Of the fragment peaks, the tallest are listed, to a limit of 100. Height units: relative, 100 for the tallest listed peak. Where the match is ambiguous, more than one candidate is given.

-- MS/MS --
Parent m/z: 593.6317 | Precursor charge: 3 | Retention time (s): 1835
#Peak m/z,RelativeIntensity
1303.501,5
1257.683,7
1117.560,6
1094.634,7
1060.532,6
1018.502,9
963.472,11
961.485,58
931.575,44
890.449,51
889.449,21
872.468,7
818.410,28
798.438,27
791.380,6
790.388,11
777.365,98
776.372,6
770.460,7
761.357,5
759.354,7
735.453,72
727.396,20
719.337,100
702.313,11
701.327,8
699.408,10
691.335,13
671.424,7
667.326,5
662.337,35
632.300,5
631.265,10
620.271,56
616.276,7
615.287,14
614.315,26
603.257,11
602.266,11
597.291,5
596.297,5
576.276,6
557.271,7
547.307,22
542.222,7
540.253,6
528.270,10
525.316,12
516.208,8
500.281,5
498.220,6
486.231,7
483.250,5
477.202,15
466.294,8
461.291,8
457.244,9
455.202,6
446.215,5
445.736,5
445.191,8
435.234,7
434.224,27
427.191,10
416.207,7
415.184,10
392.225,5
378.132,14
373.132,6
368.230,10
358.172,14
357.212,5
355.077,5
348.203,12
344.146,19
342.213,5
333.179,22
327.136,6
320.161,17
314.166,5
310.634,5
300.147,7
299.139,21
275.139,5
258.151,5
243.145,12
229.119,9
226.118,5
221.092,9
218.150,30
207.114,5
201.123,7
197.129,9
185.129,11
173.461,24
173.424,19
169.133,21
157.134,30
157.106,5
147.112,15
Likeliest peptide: NKDFDVVAIN(deam)DLTDAK (high, 99%)
Modifications: deamidation on N10
Theoretical neutral mass: 1777.8734 Da
Precursor mass error: -0.1 ppm
Share of listed intensity explained: 53%
Backbone bonds with an ion: 13 of 15
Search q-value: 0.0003
Protein: Glyceraldehyde-3-phosphate dehydrogenase (gap, D5RAR0)
Location: 24-39
Peak assignments:
y1 147.112
y2 218.150
y3 333.179
y4 434.224
y5 547.307
y6 662.337
y7 777.365
y8 890.449
y9 961.485
y10 1060.532
b2 243.145
b3 358.172
b5 620.271
b5++ 310.634
b6 719.337
b7 818.410
b8 889.449
b10 1117.560
y2-NH3 201.123
y4-H2O 416.207
y7-H2O 759.354
b2-NH3 226.118
b5-H2O 602.266
b6-H2O 701.327
b6-NH3 702.313
internal AI-CO 157.134
internal AI 185.129
internal IN(deam) 229.119
internal IN(deam)D 344.146
internal DFD 378.132
internal AIN(deam)D 415.184
internal N(deam)DLT 445.191
internal DFDV 477.202

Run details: Sample organism: Fusobacterium nucleatum subsp. nucleatum ATCC 23726. The study maps the RNA landscape of Fusobacterium nucleatum and tests the regulatory sRNA FoxI by proteomics. Total protein or outer membrane fractions were analysed from bacteria carrying an empty vector, a FoxI overexpression plasmid, or a plasmid expressing the mutant FoxI-3C, with a gel region of interest analysed. Conditions of this sample: strain: ATCC 23726. Proteolysis: trypsin. Instrument and fragmentation method: Orbitrap Fusion, HCD.